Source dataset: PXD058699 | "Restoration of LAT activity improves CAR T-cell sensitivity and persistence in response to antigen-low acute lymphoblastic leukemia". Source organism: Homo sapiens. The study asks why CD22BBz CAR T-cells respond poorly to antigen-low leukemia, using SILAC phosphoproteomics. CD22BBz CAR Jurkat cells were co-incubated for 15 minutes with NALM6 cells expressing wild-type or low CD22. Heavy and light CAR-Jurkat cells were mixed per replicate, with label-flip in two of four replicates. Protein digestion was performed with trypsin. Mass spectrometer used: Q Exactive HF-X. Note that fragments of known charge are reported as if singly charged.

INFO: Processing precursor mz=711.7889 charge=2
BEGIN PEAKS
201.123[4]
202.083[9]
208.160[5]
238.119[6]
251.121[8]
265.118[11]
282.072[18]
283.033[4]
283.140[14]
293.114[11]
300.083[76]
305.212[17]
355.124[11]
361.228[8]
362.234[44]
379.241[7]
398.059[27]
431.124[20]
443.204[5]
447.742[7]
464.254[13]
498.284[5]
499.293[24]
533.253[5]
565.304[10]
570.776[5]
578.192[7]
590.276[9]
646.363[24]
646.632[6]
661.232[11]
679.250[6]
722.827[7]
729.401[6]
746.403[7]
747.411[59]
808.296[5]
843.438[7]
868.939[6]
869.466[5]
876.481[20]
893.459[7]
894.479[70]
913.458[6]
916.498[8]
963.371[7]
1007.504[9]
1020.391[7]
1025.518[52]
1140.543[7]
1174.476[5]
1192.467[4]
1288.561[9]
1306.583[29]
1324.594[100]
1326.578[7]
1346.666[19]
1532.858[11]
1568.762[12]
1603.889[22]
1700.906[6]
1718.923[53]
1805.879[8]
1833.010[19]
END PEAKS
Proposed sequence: S[Phospho]DDMFTFHGPGK[Label:2H(4)], very high
Precursor error: +0.5 ppm; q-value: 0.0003; Precursor neutral mass: 1421.563 Da; Stretches of unproven order: S1-D2, G11-K12
Identified fragments: y2 at 208.16 | b2 at 283.03 | b3-H3PO4 at 300.08 | y3 at 305.21 | y4 at 362.23 | b3 at 398.06 | b4-H3PO4 at 431.12 | internal TFHG at 443.20 | y8++ at 447.74 | y5 at 499.29 | internal FTFH at 533.25 | y10++ at 570.78 | b5-H3PO4 at 578.19 | y6 at 646.36 | y7-H2O at 729.40 | y7 at 747.41 | y8 at 894.48 | b8-H3PO4 at 963.37 | y9-H2O at 1007.50 | b9-H3PO4 at 1020.39 | y9 at 1025.52 | y10 at 1140.54